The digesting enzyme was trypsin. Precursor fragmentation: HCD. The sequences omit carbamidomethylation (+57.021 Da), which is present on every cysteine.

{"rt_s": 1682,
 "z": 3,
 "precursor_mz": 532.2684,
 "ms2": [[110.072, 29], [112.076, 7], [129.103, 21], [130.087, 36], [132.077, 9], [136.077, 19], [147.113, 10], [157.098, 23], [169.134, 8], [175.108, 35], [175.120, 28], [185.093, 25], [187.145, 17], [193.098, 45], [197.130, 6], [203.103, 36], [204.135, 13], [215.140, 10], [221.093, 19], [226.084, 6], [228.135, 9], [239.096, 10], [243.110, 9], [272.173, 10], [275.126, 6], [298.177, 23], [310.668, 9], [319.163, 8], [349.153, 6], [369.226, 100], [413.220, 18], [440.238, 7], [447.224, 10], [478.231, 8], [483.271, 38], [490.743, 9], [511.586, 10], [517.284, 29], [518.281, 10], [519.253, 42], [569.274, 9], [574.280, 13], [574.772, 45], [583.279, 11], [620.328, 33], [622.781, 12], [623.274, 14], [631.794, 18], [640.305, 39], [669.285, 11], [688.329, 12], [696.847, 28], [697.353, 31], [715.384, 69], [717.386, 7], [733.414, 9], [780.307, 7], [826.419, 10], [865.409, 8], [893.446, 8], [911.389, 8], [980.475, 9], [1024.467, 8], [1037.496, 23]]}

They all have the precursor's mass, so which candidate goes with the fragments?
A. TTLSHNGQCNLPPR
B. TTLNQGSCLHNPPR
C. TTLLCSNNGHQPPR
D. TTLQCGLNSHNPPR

B = TTLNQGSCLHNPPR. The b and y ion matches total 6 for A, 17 for B, 6 for C and 9 for D.

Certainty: almost certain, 99%
Ion assignments: 369.226 [y3], 574.772 [y10-NH3++], 519.253 [y9++], 640.305 [y11++], 483.271 [y4], 203.103 [b2], 175.108 [a2], 620.328 [y5], 697.353 [y12++ isotope], 110.072 [immonium H], 696.847 [y12++], 175.120 [y1], 185.093 [b2-H2O], 1037.496 [y9], 298.177 [b3-H2O], 631.794 [y11-NH3++], 187.145 [int(TL-CO)], 574.280 [y10-H2O++], 688.329 [y12-NH3++], 583.279 [y10++], 272.173 [y2], 447.224 [y7++], 215.140 [int(TL)], 243.110 [int(NQ)], 310.668 [y5++], 733.414 [y6], 228.135 [int(LN)], 980.475 [y8], 490.743 [y8++], 893.446 [y7], 197.130 [int(TL-H2O)]